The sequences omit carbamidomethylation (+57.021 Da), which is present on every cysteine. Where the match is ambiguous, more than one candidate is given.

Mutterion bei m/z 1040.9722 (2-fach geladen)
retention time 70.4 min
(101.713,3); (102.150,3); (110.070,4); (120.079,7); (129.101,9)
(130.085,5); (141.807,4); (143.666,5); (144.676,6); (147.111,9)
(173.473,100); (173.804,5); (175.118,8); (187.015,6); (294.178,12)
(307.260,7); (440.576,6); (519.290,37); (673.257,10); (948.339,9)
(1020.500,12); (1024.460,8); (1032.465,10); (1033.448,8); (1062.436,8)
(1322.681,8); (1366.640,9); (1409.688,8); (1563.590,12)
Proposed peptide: SFDADHSGMIGSDELPGAFK, 90%
Modified residues: none
Molecular formula: C90H133N23O32S
Intensity explained: 37%
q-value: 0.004
From protein: Synaptosomal-associated protein (ROHU_011900, A0A498LHL4)
Position in protein: 126-145
Residues the ladder does not order: S1-H6, S7-M9, G11-L15, P16-A18
Identified fragments: 110.070 [immonium H], 120.079 [immonium F], 129.101 [y1-H2O], 130.085 [y1-NH3], 147.111 [y1], 294.178 [y2], 519.290 [y5], 673.257 [b6], 948.339 [b9], 1020.500 [y10], 1032.465 [prec-NH3++]

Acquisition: The sample originates from Labeo rohita. Sample conditions: material: intestine tissue; treatment: vehicle (PBS injection); time: 48 hours post infection. Digestion: trypsin. Acquisition details: instrument Orbitrap Fusion, fragmentation HCD.